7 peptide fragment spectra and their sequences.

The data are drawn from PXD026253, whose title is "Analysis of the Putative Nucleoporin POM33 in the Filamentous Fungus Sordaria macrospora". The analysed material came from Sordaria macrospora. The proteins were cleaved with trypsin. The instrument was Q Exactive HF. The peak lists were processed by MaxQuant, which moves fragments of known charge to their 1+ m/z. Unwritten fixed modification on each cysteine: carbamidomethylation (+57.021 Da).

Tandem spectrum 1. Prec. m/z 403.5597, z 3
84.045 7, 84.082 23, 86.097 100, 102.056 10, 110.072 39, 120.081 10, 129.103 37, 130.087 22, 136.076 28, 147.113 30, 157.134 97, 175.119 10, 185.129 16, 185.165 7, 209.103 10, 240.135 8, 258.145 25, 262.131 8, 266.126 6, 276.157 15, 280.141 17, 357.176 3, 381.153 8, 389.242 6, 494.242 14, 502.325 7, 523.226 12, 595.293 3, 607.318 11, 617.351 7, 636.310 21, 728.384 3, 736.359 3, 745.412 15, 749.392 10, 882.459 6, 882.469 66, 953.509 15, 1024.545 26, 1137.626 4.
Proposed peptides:
1. AIAAHQDLLEK	confident, 99%
Modified residues: none | Chemical formula: C53H89N15O17 | Precursor mass error: +1.0 ppm | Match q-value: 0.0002 | Neutral mass: 1207.657 Da
Fragment ions:
y1 147.11
y2 276.16
y3 389.24
y4 502.33
y5 617.35
y6 745.41
y7 882.47
y8 953.51
y9 1024.55
y10 1137.63
b2 185.13
y1-H2O 129.10
y1-NH3 130.09
y2-H2O 258.15
y6-NH3 728.38
a2 157.13
int AH 209.10
int HQ 266.13
int AAH 280.14
int QDL 357.18
int HQD 381.15
E-H2O immonium 84.05
K-NH3 immonium 84.08
L/I immonium 86.10
E immonium 102.06
H immonium 110.07

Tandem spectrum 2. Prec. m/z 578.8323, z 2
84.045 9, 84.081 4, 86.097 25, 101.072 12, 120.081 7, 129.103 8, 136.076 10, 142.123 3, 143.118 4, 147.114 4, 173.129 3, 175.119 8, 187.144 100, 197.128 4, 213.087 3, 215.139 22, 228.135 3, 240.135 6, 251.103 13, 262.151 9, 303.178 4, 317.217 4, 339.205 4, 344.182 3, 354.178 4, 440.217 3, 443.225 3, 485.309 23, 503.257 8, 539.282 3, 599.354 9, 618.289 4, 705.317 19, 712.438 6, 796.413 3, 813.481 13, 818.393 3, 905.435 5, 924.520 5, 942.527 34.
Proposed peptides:
1. TIETLNPAAVK	confident, 99%
Modified residues: none | Chemical formula: C51H89N13O17 | Precursor mass error: +0.1 ppm | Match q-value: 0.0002 | Neutral mass: 1155.650 Da
Fragment ions:
y1 147.11
y3 317.22
y5 485.31
y6 599.35
y7 712.44
y8 813.48
y9 942.53
b2 215.14
b3 344.18
y1-H2O 129.10
y9-H2O 924.52
b2-H2O 197.13
a2 187.14
int LN 228.14
int PAA 240.14
int PAAV 339.21
int NPAA 354.18
E-H2O immonium 84.05
K-NH3 immonium 84.08
L/I immonium 86.10

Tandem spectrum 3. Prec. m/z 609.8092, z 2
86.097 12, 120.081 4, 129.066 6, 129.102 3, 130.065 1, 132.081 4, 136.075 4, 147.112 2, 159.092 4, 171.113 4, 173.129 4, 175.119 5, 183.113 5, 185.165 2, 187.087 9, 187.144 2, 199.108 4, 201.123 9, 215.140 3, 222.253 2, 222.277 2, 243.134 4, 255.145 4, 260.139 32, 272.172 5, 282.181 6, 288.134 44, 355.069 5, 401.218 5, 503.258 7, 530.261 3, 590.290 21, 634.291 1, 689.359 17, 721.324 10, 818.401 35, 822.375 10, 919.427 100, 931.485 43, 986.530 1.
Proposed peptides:
1. TWIEVSGSSPR	confident, 99%
Modified residues: none | Chemical formula: C53H83N15O18 | Precursor mass error: -0.2 ppm | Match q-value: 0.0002 | Neutral mass: 1217.604 Da
Fragment ions:
y1 175.12
y2 272.17
y5 503.26
y6 590.29
y7 689.36
y8 818.40
y9 931.49
b2 288.13
b3 401.22
b4 530.26
y2-NH3 255.15
a2 260.14
int IE-CO 215.14
int IE 243.13
L/I immonium 86.10
W immonium 159.09

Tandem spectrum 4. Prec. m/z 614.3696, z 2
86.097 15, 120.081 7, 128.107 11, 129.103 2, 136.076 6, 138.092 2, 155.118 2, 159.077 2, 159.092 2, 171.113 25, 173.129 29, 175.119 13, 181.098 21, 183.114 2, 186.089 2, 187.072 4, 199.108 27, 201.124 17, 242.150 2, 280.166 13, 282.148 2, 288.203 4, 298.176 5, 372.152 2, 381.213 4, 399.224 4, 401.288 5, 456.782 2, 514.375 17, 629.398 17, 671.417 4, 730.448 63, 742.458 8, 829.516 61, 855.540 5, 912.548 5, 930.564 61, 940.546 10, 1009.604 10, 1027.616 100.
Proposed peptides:
1. VTPTVTDIIIR	confident, 99%
Modified residues: none | Chemical formula: C55H98N14O17 | Precursor mass error: +1.0 ppm | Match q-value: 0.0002 | Neutral mass: 1226.725 Da
Fragment ions:
y1 175.12
y2 288.20
y3 401.29
y4 514.38
y5 629.40
y6 730.45
y7 829.52
y8 930.56
y9 1027.62
b2 201.12
b3 298.18
b4 399.22
y8-H2O 912.55
y8-H2O(2+) 456.78
y9-H2O 1009.60
b2-H2O 183.11
b3-H2O 280.17
b4-H2O 381.21
a2 173.13
int TP-CO 171.11
int TP-H2O 181.10
int TP 199.11
L/I immonium 86.10

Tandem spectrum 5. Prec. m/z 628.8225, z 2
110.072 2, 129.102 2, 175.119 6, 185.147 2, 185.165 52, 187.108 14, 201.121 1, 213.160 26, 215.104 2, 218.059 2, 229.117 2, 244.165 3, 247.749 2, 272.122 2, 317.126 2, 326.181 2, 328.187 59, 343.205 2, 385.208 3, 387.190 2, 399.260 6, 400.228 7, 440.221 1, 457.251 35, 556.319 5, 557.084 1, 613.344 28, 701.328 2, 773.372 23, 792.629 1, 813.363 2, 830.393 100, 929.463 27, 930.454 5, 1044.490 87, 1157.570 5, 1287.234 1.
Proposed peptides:
1. VLDVGCGVGGPAR	confident, 99%
Modified residues: only the fixed ones | Chemical formula: C52H89N17O17S | Precursor mass error: -3.1 ppm | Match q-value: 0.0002 | Neutral mass: 1255.630 Da
Fragment ions:
y1 175.12
y3 343.21
y4 400.23
y5 457.25
y6 556.32
y7 613.34
y8 773.37
y8(2+) 387.19
y9 830.39
y10 929.46
y11 1044.49
y12 1157.57
b2 213.16
b3 328.19
b7 701.33
y3-NH3 326.18
y5-NH3 440.22
y9-NH3 813.36
a2 185.17
int DV-CO 187.11
int LD-CO 201.12
int DV 215.10
int GC 218.06
int LD 229.12
int DVG 272.12
int VGC 317.13
int LDVG 385.21

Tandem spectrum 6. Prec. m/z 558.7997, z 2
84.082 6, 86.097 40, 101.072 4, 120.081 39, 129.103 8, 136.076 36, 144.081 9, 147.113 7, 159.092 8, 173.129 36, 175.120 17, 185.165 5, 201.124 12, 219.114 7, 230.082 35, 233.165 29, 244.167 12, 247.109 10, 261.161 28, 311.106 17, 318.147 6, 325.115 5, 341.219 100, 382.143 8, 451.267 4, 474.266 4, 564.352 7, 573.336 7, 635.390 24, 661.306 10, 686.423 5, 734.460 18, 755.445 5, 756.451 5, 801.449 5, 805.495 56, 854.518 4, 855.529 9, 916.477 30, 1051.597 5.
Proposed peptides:
1. TVDDLVELGR	confident, 98%
Modified residues: none | Chemical formula: C47H81N13O18 | Precursor mass error: +2.3 ppm | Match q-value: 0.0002 | Neutral mass: 1115.585 Da
Fragment ions:
y1 175.12
y4 474.27
y5 573.34
y6 686.42
y7 801.45
y8 916.48
b2 201.12
a2 173.13
L/I immonium 86.10
Likely also present: YM(+15.99)AVALLYR, 2+, precursor 558.30. Ions: b2 311.11, b3 382.14, y3 451.27, y4 564.35, y5 635.39, y6 734.46, y7 805.50

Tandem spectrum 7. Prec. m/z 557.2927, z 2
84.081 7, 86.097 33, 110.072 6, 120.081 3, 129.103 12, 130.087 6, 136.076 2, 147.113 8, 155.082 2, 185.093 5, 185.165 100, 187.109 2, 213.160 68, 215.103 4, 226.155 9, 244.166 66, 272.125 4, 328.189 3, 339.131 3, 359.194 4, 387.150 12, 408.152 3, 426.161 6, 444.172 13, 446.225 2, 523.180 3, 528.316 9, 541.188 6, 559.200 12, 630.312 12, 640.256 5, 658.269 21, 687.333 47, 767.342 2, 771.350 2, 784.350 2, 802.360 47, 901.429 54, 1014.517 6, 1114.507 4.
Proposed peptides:
1. VLVDGPSSDPK	confident, 99%
Modified residues: none | Chemical formula: C48H80N12O18 | Precursor mass error: -0.5 ppm | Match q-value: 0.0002 | Neutral mass: 1112.571 Da
Fragment ions:
y1 147.11
y2 244.17
y3 359.19
y4 446.23
y6 630.31
y7 687.33
y8 802.36
y9 901.43
y10 1014.52
b2 213.16
y1-H2O 129.10
y1-NH3 130.09
y2-H2O 226.16
y8-H2O 784.35
a2 185.17
int GP 155.08
int PS 185.09
int VD-CO 187.11
int VD 215.10
int VDG 272.13
int LVD 328.19
int PSSD 387.15
K-NH3 immonium 84.08
L/I immonium 86.10